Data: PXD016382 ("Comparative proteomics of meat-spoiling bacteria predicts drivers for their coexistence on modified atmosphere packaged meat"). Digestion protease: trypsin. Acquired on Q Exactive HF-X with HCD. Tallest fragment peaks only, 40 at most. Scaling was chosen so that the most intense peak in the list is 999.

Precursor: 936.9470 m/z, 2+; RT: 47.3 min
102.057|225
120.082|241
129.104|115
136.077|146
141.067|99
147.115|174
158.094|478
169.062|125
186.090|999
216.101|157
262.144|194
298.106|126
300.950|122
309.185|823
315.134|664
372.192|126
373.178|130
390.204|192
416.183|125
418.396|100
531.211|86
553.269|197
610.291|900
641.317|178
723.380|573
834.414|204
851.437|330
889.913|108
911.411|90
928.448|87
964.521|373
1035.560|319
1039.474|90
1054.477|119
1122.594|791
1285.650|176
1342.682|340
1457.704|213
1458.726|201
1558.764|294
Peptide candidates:
1. NAETDGYSALQLGYQDK | 99%
Mods: none
Cleavages seen: 15 of 16
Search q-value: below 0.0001
Neutral mass: 1871.879 Da
Residues the ladder does not order: N1-A2
Peak assignments: 102.06 [imm. E]; 129.10 [y1-H2O]; 136.08 [imm. Y]; 147.12 [y1]; 158.09 [a2]; 169.06 [b2-NH3]; 186.09 [b2]; 262.14 [y2]; 298.11 [b3-NH3]; 315.13 [b3]; 372.19 [y3-H2O]; 373.18 [y3-NH3]; 390.20 [y3]; 416.18 [b4]; 531.21 [b5]; 553.27 [y4]; 610.29 [y5]; 723.38 [y6]; 834.41 [y7-NH3]; 851.44 [y7]; 964.52 [y8]; 1035.56 [y9]; 1122.59 [y10]; 1285.65 [y11]; 1342.68 [y12]; 1457.70 [y13]; 1558.76 [y14]